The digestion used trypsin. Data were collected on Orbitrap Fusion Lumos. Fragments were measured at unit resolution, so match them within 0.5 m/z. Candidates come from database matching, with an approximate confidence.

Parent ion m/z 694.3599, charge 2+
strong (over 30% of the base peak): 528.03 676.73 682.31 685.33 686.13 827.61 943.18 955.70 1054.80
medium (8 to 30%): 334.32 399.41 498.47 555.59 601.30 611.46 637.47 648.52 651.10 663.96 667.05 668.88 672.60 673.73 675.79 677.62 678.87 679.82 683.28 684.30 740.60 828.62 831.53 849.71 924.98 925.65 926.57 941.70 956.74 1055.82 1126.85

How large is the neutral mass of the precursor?
First m/z − 1.00728, then × 2: 1386.705 Da.

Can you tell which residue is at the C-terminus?
Arginine (R).

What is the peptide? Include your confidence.
WFVQSEIVHSR
Reliability: confident, 99%

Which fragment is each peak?
334.32	b2
399.41	y3
498.47	y4
528.03	y9++
611.46	y5
648.52	b5
685.33	parent-H2O++
740.60	y6
827.61	y7
828.62	y7 M+1
955.70	y8
956.74	y8 M+1
1054.80	y9
1055.82	y9 M+1
1126.85	b9

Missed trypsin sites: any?
No site was missed.